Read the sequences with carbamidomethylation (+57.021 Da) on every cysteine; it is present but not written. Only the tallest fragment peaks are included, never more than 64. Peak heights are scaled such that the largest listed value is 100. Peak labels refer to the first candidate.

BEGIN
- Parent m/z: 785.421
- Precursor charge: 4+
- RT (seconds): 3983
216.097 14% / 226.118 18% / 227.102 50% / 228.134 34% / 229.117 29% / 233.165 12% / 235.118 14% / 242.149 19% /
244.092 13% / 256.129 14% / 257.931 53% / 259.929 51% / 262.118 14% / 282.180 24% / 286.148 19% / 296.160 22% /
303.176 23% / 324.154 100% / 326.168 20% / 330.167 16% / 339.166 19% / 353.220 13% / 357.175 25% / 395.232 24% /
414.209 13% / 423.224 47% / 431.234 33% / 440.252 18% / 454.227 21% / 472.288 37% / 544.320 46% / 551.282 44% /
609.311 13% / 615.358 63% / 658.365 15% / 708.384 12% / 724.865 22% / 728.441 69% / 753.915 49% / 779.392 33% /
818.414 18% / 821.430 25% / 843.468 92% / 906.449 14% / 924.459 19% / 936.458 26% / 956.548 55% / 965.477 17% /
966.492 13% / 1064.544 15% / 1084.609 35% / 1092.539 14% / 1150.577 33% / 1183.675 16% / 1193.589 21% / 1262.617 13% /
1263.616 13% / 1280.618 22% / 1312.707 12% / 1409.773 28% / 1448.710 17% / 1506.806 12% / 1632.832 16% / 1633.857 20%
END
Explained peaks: 227.10 [internal-PE] | 228.13 [internal-NL] | 229.12 [internal-VE] | 242.15 [b3] | 244.09 [internal-AGD] | 256.13 [internal-SPA] | 282.18 [internal-PAL] | 286.15 [y2-NH3] | 303.18 [y2] | 324.15 [internal-PPE] | 326.17 [internal-PEV] | 339.17 [b4-H2O] | 357.18 [b4] | 414.21 [y3-NH3] | 423.22 [internal-PPEV] | 431.23 [y3] | 454.23 [b5] | 544.32 [y4] | 551.28 [internal-PPEVQ] | 609.31 [internal-PNLHF] | 615.36 [y5] | 708.38 [internal-PNLHFV] | 724.87 [b14^2] | 728.44 [y6] | 753.92 [y13^2] | 818.41 [b8] | 843.47 [y7] | 956.55 [y8] | 965.48 [b9] | 966.49 [y26^3] | 1064.54 [b10] | 1084.61 [y9] | 1183.68 [y10] | 1193.59 [b11] | 1262.62 [b12-H2O] | 1263.62 [b12-NH3] | 1280.62 [b12] | 1312.71 [y11] | 1409.77 [y12] | 1448.71 [b14] | 1506.81 [y13] | 1632.83 [b16]
Top hit: LAGDPNLHFVESPALAPPEVQIDIALQQR 50%; alternatively LAGDPNLHFVESPALAPPEVQIDLALQQR 50%
I/L variants: identical fragment masses.
Neutral mass: 3137.655 Da

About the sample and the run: For digestion, trypsin was used. Fragmentation method: HCD.